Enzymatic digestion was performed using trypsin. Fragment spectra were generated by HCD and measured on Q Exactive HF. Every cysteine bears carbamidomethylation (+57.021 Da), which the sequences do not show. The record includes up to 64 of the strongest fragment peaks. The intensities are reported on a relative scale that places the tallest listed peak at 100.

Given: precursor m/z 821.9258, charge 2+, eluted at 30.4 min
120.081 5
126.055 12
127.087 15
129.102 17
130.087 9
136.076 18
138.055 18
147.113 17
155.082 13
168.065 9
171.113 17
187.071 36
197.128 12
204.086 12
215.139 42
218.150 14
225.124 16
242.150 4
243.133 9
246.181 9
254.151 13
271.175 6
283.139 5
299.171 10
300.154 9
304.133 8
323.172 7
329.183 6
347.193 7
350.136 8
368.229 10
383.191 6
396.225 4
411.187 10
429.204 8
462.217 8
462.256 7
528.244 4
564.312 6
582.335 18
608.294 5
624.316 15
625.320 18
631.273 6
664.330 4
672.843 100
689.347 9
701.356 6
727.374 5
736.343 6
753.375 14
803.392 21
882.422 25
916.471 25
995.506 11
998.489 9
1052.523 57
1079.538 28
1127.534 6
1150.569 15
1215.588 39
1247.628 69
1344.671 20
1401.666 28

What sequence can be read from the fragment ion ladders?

Converting the precursor at m/z 821.9258 (2+) to neutral mass gives 1641.837 Da.

y series, C-terminal end first, starting from the mass of water plus a proton (19.018):
y1 147.113: +128.095 = K
y2 218.150: +71.037 = A
y3 347.193: +129.043 = E
y4 462.217: +115.024 = D
y6 689.347: +227.130 = tentatively A + R, or L/I + N, or Q + V, order unknown
y7 803.392: +114.045 = N
y8 916.471: +113.079 = L/I
y9 1079.538: +163.067 = Y
y10 1150.569: +71.031 = A
y11 1247.628: +97.059 = P
y12 1344.671: +97.043 = P
From the final y ion to the full peptide (MH+): 298.17 = a stretch that the mass alone does not identify

b ladder from the N-terminus, baseline proton = 1.007:
b2 171.113: +170.106 = tentatively A + V, or G + L/I, order unknown
b3 242.150: +71.037 = A
b4 299.171: +57.021 = G
b5 396.225: +97.054 = P
b7 564.312: +168.087 = tentatively A + P, order unknown
b8 727.374: +163.062 = Y

Combined: (170.106 Da)AGPPAYLN(227.130 Da)DEAK. These steps give only the mass of each gap. Each L may be isoleucine.

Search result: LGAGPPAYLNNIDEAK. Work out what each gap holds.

170.106 Da is LG, whose residues add up to 170.106.
227.130 Da is NI, whose residues add up to 227.127.
Whole peptide: calculated 1641.836 Da, measured 1641.837.

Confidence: very high
Ion assignments: 127.087 = internal GP-CO, 129.102 = y1-H2O, 130.087 = y1-NH3, 136.076 = immonium Y, 147.113 = y1, 155.082 = internal GP, 171.113 = b2, 218.150 = y2, 242.150 = b3, 271.175 = a4, 283.139 = internal GAGP, 299.171 = b4, 323.172 = internal AGPP, 329.183 = y3-H2O, 347.193 = y3, 368.229 = a5, 396.225 = b5, 462.217 = y4, 564.312 = b7, 624.316 = y11²⁺, 664.330 = y12-NH3²⁺, 672.843 = y12²⁺, 689.347 = y6, 701.356 = y13²⁺, 727.374 = b8, 803.392 = y7, 916.471 = y8, 1079.538 = y9, 1150.569 = y10, 1247.628 = y11, 1344.671 = y12
Probably mixed in: ELGEYGLEQYSEVK/2 at m/z 822.39, with 243.133 = b2, 246.181 = y2, 300.154 = b3, 462.256 = y4, 625.320 = y5, 753.375 = y6, 882.422 = y7, 995.506 = y8, 1052.523 = y9, 1215.588 = y10